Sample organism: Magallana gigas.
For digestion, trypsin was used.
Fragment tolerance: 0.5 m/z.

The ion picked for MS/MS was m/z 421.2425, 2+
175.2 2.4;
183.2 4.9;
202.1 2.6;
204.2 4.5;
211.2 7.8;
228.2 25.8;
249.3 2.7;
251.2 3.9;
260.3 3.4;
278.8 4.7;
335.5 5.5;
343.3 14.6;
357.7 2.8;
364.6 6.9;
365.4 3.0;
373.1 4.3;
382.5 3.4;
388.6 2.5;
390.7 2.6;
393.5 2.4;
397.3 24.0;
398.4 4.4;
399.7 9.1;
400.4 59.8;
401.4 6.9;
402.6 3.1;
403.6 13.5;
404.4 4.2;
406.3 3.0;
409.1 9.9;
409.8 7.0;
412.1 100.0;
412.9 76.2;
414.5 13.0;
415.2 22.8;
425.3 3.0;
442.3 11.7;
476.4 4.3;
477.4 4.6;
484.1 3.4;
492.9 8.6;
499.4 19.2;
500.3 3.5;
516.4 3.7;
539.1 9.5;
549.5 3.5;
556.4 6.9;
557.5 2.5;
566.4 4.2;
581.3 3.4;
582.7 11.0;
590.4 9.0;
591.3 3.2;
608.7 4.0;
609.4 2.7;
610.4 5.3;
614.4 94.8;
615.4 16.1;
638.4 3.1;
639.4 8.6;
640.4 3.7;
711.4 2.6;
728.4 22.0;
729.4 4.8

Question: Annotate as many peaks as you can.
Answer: 204.2 = y2; 400.4 = y4; 499.4 = y5; 614.4 = y6; 728.4 = y7; 228.2 = b2; 343.3 = b3; 442.3 = b4; 638.4 = b6; 711.4 = y7-NH3; 211.2 = b2-NH3; 425.3 = b4-NH3; 412.1 = prec-H2O 2+; 401.4 = y4 iso1; 500.3 = y5 iso1; 615.4 = y6 iso1; 729.4 = y7 iso1

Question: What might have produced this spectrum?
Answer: LNDVPVGK 99%

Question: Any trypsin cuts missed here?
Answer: None.

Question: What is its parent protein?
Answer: Cytochrome b-c1 complex subunit Rieske, mitochondrial (C9WSW8), residues 144 to 151; number of other genes with the same peptide: 3.